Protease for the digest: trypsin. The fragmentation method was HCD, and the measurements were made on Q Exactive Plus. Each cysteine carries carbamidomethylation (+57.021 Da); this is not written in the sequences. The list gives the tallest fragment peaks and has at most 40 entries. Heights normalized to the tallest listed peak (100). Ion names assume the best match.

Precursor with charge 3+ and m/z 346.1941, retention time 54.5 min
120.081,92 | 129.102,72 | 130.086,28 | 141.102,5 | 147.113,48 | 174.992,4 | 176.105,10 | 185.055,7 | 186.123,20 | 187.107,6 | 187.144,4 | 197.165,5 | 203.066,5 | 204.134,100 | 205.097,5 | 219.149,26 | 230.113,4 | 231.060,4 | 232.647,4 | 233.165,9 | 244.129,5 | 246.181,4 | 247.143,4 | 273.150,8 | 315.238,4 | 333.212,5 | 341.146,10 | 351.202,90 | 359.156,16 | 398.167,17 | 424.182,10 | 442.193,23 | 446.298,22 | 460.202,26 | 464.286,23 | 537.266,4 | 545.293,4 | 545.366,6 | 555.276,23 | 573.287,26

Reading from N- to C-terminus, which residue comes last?
Lysine (K)

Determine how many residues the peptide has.
Length: 9 residues.

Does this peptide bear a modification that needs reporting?
No.

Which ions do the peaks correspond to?
147.113	y1+ +K
204.134	y2+ +G
351.202	y3+ +F
176.105	y3++
464.286	y4+ +L
232.647	y4++
231.060	b2+ +DD
359.156	b3+ +K
460.202	b4+ +T
573.287	b5+ +L
129.102	y1-H2O+
130.086	y1-NH3+
186.123	y2-H2O+
187.107	y2-NH3+
341.146	b3-H2O+
442.193	b4-H2O+
555.276	b5-H2O+
203.066	a2+
545.293	a5+
205.097	int. FG
244.129	int. DK
120.081	imm F

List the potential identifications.
* DDKTLLFGK 0.99

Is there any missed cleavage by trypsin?
Yes, 1; the enzyme did not cut after K3.